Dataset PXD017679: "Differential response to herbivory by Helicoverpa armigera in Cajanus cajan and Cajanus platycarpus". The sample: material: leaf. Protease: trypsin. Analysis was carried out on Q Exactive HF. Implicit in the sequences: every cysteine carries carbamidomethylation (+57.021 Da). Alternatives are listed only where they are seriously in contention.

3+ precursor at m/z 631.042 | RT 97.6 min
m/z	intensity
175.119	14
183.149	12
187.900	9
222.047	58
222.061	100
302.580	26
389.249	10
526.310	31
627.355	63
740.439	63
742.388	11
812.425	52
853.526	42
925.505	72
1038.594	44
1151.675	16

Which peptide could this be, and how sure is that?
EVIRNEALLLLTHLTR, probability 99%

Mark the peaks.
y1+ = 175.119 | y3+ = 389.249 | y4+ = 526.310 | y5+ = 627.355 | y6+ = 740.439 | b7+ = 812.425 | y7+ = 853.526 | b8+ = 925.505 | b9+ = 1038.594 | b10+ = 1151.675

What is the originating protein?
Golgin candidate 6 (KK1_034529, A0A151RN78), residues 184 to 199 (shared; other genes: 1).